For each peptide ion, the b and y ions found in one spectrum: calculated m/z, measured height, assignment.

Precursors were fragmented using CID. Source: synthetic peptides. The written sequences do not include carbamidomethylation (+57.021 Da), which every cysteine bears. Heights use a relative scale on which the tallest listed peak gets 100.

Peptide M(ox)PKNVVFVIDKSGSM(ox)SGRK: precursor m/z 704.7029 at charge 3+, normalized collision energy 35
224.137	1 "y4++"
244.120	12 "b4++"
245.095	5 "b2+"
303.214	1 "y2+"
341.171	4 "y6++"
343.189	3 "b6++"
360.235	5 "y3+"
373.190	7 "b3+"
413.198	14 "y8++"
416.723	10 "b7++"
447.267	8 "y4+"
466.257	14 "b8++"
477.245	42 "y9++"
487.233	3 "b4+"
534.759	8 "y10++"
580.313	12 "b10++"
586.302	9 "b5+"
591.301	14 "y11++"
594.303	10 "y5+"
640.835	65 "y12++"
644.360	11 "b11++"
681.335	13 "y6+"
685.370	98 "b6+"
714.369	14 "y13++"
716.387	5 "b13++"
738.356	25 "y7+"
759.903	5 "b14++"
763.903	18 "y14++"
813.438	24 "y15++"
825.388	54 "y8+"
832.439	19 "b7+"
833.421	15 "b15++"
870.459	100 "y16++"
905.447	4 "b17++"
931.507	23 "b8+"
934.507	61 "y17++"
953.483	15 "y9+"
983.033	23 "y18++"
983.498	24 "b18++"
1044.591	13 "b9+"
1068.510	16 "y10+"
1159.618	24 "b10+"
1181.594	9 "y11+"
1280.663	4 "y12+"
1287.713	3 "b11+"
1427.731	1 "y13+"

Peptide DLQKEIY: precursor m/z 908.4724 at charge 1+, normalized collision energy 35
295.165	1 "y2+"
357.177	7 "b3+"
424.208	1 "y3+"
485.272	8 "b4+"
552.303	7 "y4+"
614.314	37 "b5+"
680.361	3 "y5+"
727.398	100 "b6+"
793.445	7 "y6+"

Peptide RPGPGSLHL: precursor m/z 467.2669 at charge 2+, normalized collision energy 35
132.102	1 "y1+"
233.132	2 "b5++"
235.142	1 "y4++"
254.161	17 "b2+"
269.161	21 "y2+"
311.183	2 "b3+"
312.179	1 "y6++"
333.190	2 "b7++"
382.245	2 "y3+"
389.216	1 "y8++"
401.720	100 "b8++"
408.235	1 "b4+"
469.277	1 "y4+"
526.298	2 "y5+"
552.289	5 "b6+"
623.351	1 "y6+"
665.373	62 "b7+"
680.373	12 "y7+"
777.425	4 "y8+"
802.432	6 "b8+"

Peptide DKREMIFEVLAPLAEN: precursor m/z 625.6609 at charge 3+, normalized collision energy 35
244.129	6 "b2+"
262.103	5 "y2+"
265.140	1 "b4++"
333.140	3 "y3+"
387.202	1 "b6++"
400.230	1 "b3+"
446.225	1 "y4+"
460.737	1 "b7++"
525.258	4 "b8++"
529.273	1 "b4+"
543.277	11 "y5+"
574.792	4 "b9++"
614.314	6 "y6+"
631.334	3 "b10++"
660.313	1 "b5+"
666.853	36 "b11++"
715.379	2 "b12++"
727.398	1 "y7+"
771.921	40 "b13++"
773.397	6 "b6+"
807.440	85 "b14++"
816.427	15 "y14++"
826.467	1 "y8+"
871.961	100 "b15++"
880.474	1 "y15++"
920.466	1 "b7+"
955.509	1 "y9+"
1049.508	1 "b8+"
1102.578	1 "y10+"
1148.577	1 "b9+"
1215.662	1 "y11+"
1261.661	1 "b10+"
1332.698	1 "b11+"
1429.751	1 "b12+"

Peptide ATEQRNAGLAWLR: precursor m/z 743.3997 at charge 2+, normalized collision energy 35
288.203	3 "y2+"
302.135	1 "b3+"
358.216	1 "y6++"
386.191	1 "b7++"
414.702	1 "b8++"
430.193	1 "b4+"
450.756	1 "y8++"
471.244	1 "b9++"
474.282	8 "y3+"
506.762	2 "b10++"
528.807	4 "y9++"
545.319	12 "y4+"
586.294	6 "b5+"
592.836	100 "y10++"
656.344	2 "b12++"
657.357	3 "y11++"
658.404	6 "y5+"
700.337	6 "b6+"
707.881	3 "y12++"
715.425	20 "y6+"
771.374	3 "b7+"
786.462	12 "y7+"
828.396	2 "b8+"
900.505	24 "y8+"
941.480	8 "b9+"
1012.517	20 "b10+"
1056.606	1 "y9+"
1184.665	1 "y10+"
1198.596	9 "b11+"
1311.680	14 "b12+"
1313.707	1 "y11+"

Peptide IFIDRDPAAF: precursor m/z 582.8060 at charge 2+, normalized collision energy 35
166.086	4 "y1+"
237.123	21 "y2+"
261.160	25 "b2+"
308.160	1 "y3+"
323.190	1 "b5++"
338.674	1 "y6++"
374.244	4 "b3+"
380.703	1 "b6++"
396.188	1 "y7++"
405.213	15 "y4+"
429.229	1 "b7++"
452.730	11 "y8++"
464.748	17 "b8++"
489.271	3 "b4+"
500.267	100 "b9++"
520.240	5 "y5+"
526.264	11 "y9++"
645.372	7 "b5+"
676.341	5 "y6+"
760.399	21 "b6+"
791.368	21 "y7+"
857.452	3 "b7+"
904.452	63 "y8+"
928.489	51 "b8+"
999.526	30 "b9+"
1051.521	4 "y9+"

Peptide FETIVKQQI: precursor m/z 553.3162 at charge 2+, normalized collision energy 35
260.160	8 "y2+"
277.118	53 "b2+"
308.195	1 "y5++"
378.166	26 "b3+"
388.219	9 "y3+"
415.261	6 "y7++"
487.769	68 "b8++"
491.250	20 "b4+"
516.314	65 "y4+"
590.318	25 "b5+"
615.382	77 "y5+"
718.413	7 "b6+"
728.466	28 "y6+"
829.514	100 "y7+"
846.472	31 "b7+"
958.557	2 "y8+"
974.531	12 "b8+"

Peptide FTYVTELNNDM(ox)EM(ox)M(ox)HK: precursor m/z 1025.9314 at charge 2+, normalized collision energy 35
412.187	7 "b3+"
431.207	7 "y3+"
511.255	6 "b4+"
542.199	2 "y8++"
578.242	13 "y4+"
599.220	1 "y9++"
612.303	5 "b5+"
655.762	5 "y10++"
707.285	14 "y5+"
720.284	6 "y11++"
741.345	12 "b6+"
770.807	23 "y12++"
820.342	21 "y13++"
854.320	62 "y6+"
854.429	62 "b7+"
901.873	35 "y14++"
952.879	38 "b15++"
968.472	11 "b8+"
969.347	36 "y7+"
1082.515	9 "b9+"
1083.390	33 "y8+"
1197.433	100 "y9+"
1197.542	100 "b10+"
1310.517	52 "y10+"
1344.578	4 "b11+"
1439.560	29 "y11+"
1473.620	7 "b12+"
1540.608	42 "y12+"
1620.656	2 "b13+"
1639.676	2 "y13+"
1767.691	2 "b14+"
1802.739	1 "y14+"
1904.750	2 "b15+"

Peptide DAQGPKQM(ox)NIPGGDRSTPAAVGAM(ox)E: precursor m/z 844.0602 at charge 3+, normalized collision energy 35
295.096	5 "y2+"
299.153	1 "b6++"
315.130	1 "b3+"
363.182	1 "b7++"
366.133	2 "y3+"
372.151	1 "b4+"
423.154	9 "y4+"
469.204	1 "b5+"
493.722	3 "b9++"
522.223	10 "y5+"
550.264	10 "b10++"
553.269	1 "y11++"
593.260	4 "y6+"
597.299	1 "b6+"
598.790	2 "b11++"
627.301	1 "b12++"
639.293	1 "y13++"
664.297	1 "y7+"
713.325	4 "b14++"
716.330	17 "y15++"
725.358	2 "b7+"
761.350	16 "y8+"
772.872	14 "y16++"
791.376	3 "b15++"
834.892	14 "b16++"
862.398	1 "y9+"
872.393	1 "b8+"
885.415	25 "b17++"
903.411	1 "y18++"
949.430	1 "y10+"
967.441	1 "y19++"
969.460	14 "b19++"
986.436	2 "b9+"
1004.979	32 "b20++"
1031.488	1 "y20++"
1054.513	100 "b21++"
1080.015	1 "y21++"
1083.024	5 "b22++"
1099.520	7 "b10+"
1105.531	1 "y11+"
1108.525	1 "y22++"
1118.542	29 "b23++"
1172.555	1 "y23++"
1192.060	1 "b24++"
1196.573	1 "b11+"
1220.558	1 "y12+"
1253.594	1 "b12+"
1277.579	1 "y13+"
1310.616	1 "b13+"
1334.600	1 "y14+"
1425.643	1 "b14+"
1431.653	7 "y15+"
1544.737	1 "y16+"